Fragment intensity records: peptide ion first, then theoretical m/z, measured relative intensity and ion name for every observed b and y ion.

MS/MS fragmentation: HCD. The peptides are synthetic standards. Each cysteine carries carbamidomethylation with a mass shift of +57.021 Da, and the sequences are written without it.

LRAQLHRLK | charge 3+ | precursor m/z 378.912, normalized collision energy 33
147.113: 20.0% = y1+;
235.148: 6.0% = b4++;
260.197: 6.0% = y2+;
270.192: 39.0% = b2+;
277.182: 22.0% = y4++;
333.724: 4.0% = y5++;
341.230: 87.0% = b3+;
360.219: 4.0% = b6++;
416.298: 34.0% = y3+;
433.272: 2.0% = y7++;
438.270: 18.0% = b7++;
469.288: 100.0% = b4+;
494.812: 3.0% = b8++;
553.357: 99.0% = y4+;
582.372: 19.0% = b5+;
666.441: 28.0% = y5+;
719.431: 7.0% = b6+;
794.500: 4.0% = y6+;
865.537: 4.0% = y7+

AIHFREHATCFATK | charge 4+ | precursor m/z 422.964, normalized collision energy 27
147.113: 29.0% = y1+;
160.102: 1.0% = y3++;
185.128: 9.0% = b2+;
233.637: 4.0% = y4++;
248.160: 36.0% = y2+;
297.824: 5.0% = b7+++;
313.652: 4.0% = y5++;
319.198: 45.0% = y3+;
321.503: 2.0% = b8+++;
322.187: 9.0% = b3+;
355.186: 10.0% = b9+++;
364.176: 3.0% = y6++;
377.703: 2.0% = b6++;
408.529: 3.0% = b10+++;
446.233: 35.0% = b7++;
456.556: 5.0% = y11+++;
466.266: 35.0% = y4+;
481.751: 30.0% = b8++;
502.242: 100.0% = y12+++;
514.914: 1.0% = b13+++;
532.275: 35.0% = b9++;
539.937: 13.0% = y13+++;
610.796: 2.0% = y10++;
612.291: 36.0% = b10++;
626.297: 22.0% = y5+;
684.330: 16.0% = y11++;
685.825: 9.0% = b11++;
721.343: 2.0% = b12++;
727.344: 8.0% = y6+;
752.859: 1.0% = y12++;
754.399: 4.0% = b6+;
798.381: 3.0% = y7+;
891.458: 3.0% = b7+;
962.495: 2.0% = b8+

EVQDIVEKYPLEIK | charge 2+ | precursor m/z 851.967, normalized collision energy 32
147.113: 33.0% = y1+;
229.118: 22.0% = b2+;
260.197: 48.0% = y2+;
357.177: 28.0% = b3+;
389.239: 13.0% = y3+;
472.204: 51.0% = b4+;
502.324: 6.0% = y4+;
559.826: 4.0% = y9++;
585.288: 28.0% = b5+;
599.376: 100.0% = y5+;
616.368: 12.0% = y10++;
673.882: 8.0% = y11++;
684.356: 9.0% = b6+;
722.372: 1.0% = b12++;
737.911: 20.0% = y12++;
762.440: 47.0% = y6+;
787.445: 6.0% = y13++;
813.399: 6.0% = b7+;
890.535: 30.0% = y7+;
941.494: 3.0% = b8+;
1019.577: 48.0% = y8+;
1104.557: 17.0% = b9+;
1118.646: 67.0% = y9+;
1201.610: 3.0% = b10+;
1231.730: 17.0% = y10+;
1314.694: 3.0% = b11+;
1346.757: 27.0% = y11+;
1443.737: 6.0% = b12+;
1474.815: 7.0% = y12+;
1556.821: 1.0% = b13+

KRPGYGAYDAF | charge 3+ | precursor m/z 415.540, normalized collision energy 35
166.086: 100.0% = y1+;
237.123: 6.0% = y2+;
285.203: 8.0% = b2+;
330.185: 3.0% = b6++;
365.703: 19.0% = b7++;
447.235: 6.0% = b8++;
504.749: 15.0% = b9++;
540.267: 1.0% = b10++;
602.341: 2.0% = b5+;
659.362: 4.0% = b6+;
730.399: 12.0% = b7+;
893.463: 1.0% = b8+;
1008.490: 5.0% = b9+

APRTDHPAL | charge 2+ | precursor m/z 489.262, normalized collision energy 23
169.097: 11.0% = b2+;
203.139: 1.0% = y2+;
300.192: 64.0% = y3+;
339.670: 10.0% = b6++;
388.196: 15.0% = b7++;
423.714: 94.0% = b8++;
437.251: 2.0% = y4+;
453.743: 2.0% = y8++;
541.273: 9.0% = b5+;
678.332: 100.0% = b6+

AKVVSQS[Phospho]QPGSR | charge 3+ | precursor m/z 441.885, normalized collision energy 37
175.119: 18.0% = y1+;
200.139: 19.0% = b2+;
208.616: 18.0% = y4++;
262.151: 3.0% = y2+;
299.208: 10.0% = b3+;
319.172: 24.0% = y3+;
398.276: 7.0% = b4+;
416.225: 100.0% = y4+;
544.284: 6.0% = y5+

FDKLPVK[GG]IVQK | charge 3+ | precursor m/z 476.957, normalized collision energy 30
147.113: 49.0% = y1+;
244.166: 3.0% = y4++;
252.644: 1.0% = b4++;
263.103: 24.0% = b2+;
275.171: 38.0% = y2+;
301.171: 27.0% = b5++;
350.705: 1.0% = b6++;
365.235: 13.0% = y5++;
374.240: 58.0% = y3+;
391.198: 33.0% = b3+;
414.769: 2.0% = y6++;
463.295: 51.0% = y7++;
471.774: 27.0% = b7++;
487.324: 88.0% = y4+;
504.282: 100.0% = b4+;
519.837: 10.0% = y8++;
528.316: 10.0% = b8++;
577.850: 4.0% = b9++;
583.885: 22.0% = y9++;
601.334: 31.0% = b5+;
641.398: 39.0% = y10++;
700.403: 27.0% = b6+;
729.462: 73.0% = y5+;
828.530: 10.0% = y6+;
925.583: 63.0% = y7+;
942.541: 11.0% = b7+;
1038.667: 10.0% = y8+;
1055.625: 3.0% = b8+;
1154.693: 2.0% = b9+

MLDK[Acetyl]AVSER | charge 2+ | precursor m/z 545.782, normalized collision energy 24
175.119: 5.0% = y1+;
245.132: 31.0% = b2+;
301.154: 2.0% = b5++;
304.162: 5.0% = y2+;
360.159: 10.0% = b3+;
366.206: 3.0% = y6++;
391.194: 42.0% = y3+;
423.719: 20.0% = y7++;
480.261: 22.0% = y8++;
490.262: 30.0% = y4+;
530.264: 14.0% = b4+;
561.299: 46.0% = y5+;
601.301: 15.0% = b5+;
700.370: 12.0% = b6+;
731.405: 19.0% = y6+;
787.402: 2.0% = b7+;
846.432: 100.0% = y7+;
959.516: 15.0% = y8+

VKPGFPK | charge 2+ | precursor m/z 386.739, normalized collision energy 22
228.171: 19.0% = b2+;
244.166: 7.0% = y2+;
273.158: 4.0% = y5++;
337.205: 5.0% = y6++;
545.308: 100.0% = y5+;
673.403: 1.0% = y6+

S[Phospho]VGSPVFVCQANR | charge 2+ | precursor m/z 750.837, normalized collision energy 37
175.119: 9.0% = y1+;
267.074: 6.0% = b2+;
289.162: 5.0% = y2+;
324.096: 3.0% = b3+;
360.199: 7.0% = y3+;
411.128: 1.0% = b4+;
488.258: 9.0% = y4+;
545.777: 8.0% = y9++;
648.288: 47.0% = y5+;
747.357: 43.0% = y6+;
894.425: 100.0% = y7+;
993.493: 22.0% = y8+;
1090.546: 86.0% = y9+;
1177.578: 17.0% = y10+;
1234.600: 12.0% = y11+

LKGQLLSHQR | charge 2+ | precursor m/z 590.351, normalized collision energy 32
175.119: 25.0% = y1+;
242.186: 17.0% = b2+;
303.178: 9.0% = y2+;
377.222: 5.0% = y6++;
440.236: 8.0% = y3+;
469.762: 28.0% = y8++;
527.268: 33.0% = y4+;
533.809: 47.0% = y9++;
640.353: 36.0% = y5+;
653.434: 6.0% = b6+;
753.437: 31.0% = y6+;
881.495: 16.0% = y7+;
938.517: 100.0% = y8+

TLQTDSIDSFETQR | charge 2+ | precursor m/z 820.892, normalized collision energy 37
175.119: 29.0% = y1+;
215.139: 30.0% = b2+;
303.178: 10.0% = y2+;
343.198: 11.0% = b3+;
404.225: 35.0% = y3+;
444.245: 2.0% = b4+;
533.268: 17.0% = y4+;
680.336: 18.0% = y5+;
767.368: 100.0% = y6+;
882.395: 74.0% = y7+;
995.479: 20.0% = y8+;
1082.511: 51.0% = y9+;
1197.538: 33.0% = y10+;
1298.586: 41.0% = y11+;
1426.645: 8.0% = y12+